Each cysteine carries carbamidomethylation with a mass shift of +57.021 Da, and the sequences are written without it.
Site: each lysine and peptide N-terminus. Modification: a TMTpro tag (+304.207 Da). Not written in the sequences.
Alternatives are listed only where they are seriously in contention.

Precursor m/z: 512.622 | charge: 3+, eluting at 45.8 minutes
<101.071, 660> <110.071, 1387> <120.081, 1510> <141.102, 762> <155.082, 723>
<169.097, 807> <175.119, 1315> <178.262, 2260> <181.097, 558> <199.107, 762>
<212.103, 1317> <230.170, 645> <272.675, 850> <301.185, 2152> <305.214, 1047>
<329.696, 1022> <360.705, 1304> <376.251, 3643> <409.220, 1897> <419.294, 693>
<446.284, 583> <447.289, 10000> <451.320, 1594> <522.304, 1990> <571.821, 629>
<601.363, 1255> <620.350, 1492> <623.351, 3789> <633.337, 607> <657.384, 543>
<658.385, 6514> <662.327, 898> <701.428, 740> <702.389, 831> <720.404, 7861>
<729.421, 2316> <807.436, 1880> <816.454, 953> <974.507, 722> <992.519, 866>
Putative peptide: AAPGGASPTIFSR
Estimated confidence: 99%
Theoretical neutral mass: 1534.8428 Da; Share of listed intensity explained: 79%; Bond coverage: 11 of 12; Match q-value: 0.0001; From protein: Adenosine 5'-monophosphoramidase HINT2 (Hint2, Q9D0S9); Residues: 46-58; Taxon: Mus musculus; Stretches of unproven order: F11-S12
Marked peaks: 120.081 [immonium F]; 141.102 [int. AP-CO]; 155.082 [int. PG]; 169.097 [int. AP]; 175.119 [y1]; 181.097 [int. PT-H2O]; 199.107 [int. PT]; 212.103 [int. PGG]; 305.214 [whole tag]; 360.705 [y6++]; 376.251 [b1]; 409.220 [y3]; 419.294 [a2]; 447.289 [b2]; 522.304 [y4]; 601.363 [b4]; 623.351 [y5]; 658.385 [b5]; 701.428 [a6]; 702.389 [y6-H2O]; 720.404 [y6]; 729.421 [b6]; 807.436 [y7]; 816.454 [b7]; 974.507 [y10-H2O]; 992.519 [y10]

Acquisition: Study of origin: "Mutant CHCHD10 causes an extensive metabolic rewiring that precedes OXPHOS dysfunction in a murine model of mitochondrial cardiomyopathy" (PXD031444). The sample under study is from Mus musculus. Recorded for this sample: material: heart. Proteolytic enzyme: trypsin. MS2 spectra: HCD, acquired on Orbitrap Fusion Lumos.